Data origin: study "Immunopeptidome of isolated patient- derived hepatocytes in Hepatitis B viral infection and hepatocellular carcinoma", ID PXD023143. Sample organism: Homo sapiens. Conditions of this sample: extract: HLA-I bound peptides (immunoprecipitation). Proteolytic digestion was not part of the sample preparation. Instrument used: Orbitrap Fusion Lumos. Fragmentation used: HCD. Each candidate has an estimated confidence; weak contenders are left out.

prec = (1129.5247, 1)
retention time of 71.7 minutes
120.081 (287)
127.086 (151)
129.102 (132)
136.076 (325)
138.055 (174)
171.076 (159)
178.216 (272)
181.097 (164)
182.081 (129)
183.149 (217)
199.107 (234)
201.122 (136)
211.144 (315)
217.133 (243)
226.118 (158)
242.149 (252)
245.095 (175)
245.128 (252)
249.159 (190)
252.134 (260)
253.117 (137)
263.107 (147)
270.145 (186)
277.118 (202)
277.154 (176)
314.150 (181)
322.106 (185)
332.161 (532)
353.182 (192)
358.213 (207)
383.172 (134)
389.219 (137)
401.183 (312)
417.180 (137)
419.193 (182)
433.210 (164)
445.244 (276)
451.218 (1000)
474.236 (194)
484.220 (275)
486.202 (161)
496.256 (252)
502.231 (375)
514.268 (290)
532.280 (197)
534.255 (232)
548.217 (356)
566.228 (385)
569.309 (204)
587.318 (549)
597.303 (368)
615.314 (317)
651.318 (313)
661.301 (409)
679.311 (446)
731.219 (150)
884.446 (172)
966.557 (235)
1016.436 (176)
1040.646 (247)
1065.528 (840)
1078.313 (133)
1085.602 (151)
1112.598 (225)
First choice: LPFSSM[Oxidation]PTAY
Confidence: almost certain, 99%
PTMs: oxidation on M6 | Theoretical neutral mass: 1128.5161 Da | Error: +1.1 ppm | Share of listed intensity explained: 52% | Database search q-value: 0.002 | Source protein: Myocyte-specific enhancer factor 2D (MEF2D, Q14814) | Order taken from the database: P7-T8
Ions assigned:
immonium F	120.081
immonium Y	136.076
y1	182.081
a2	183.149
b2	211.144
internal-PTA-H2O	252.134
y2	253.117
internal-PTA	270.145
internal-PFS-H2O	314.150
internal-SSM[Oxidation]	322.106
internal-PFS	332.161
b3	358.213
internal-M[Oxidation]PTA	417.180
internal-PFSS	419.193
y4-H2O	433.210
b4	445.244
y4	451.218
b5-H2O	514.268
b5	532.280
y5-CH4SO	534.255
internal-PFSSM[Oxidation]	566.228
b6-CH4SO	615.314
a6	651.318
b6-H2O	661.301
b6	679.311
b9-CH4SO	884.446
y9	1016.436
p-CH4SO	1065.528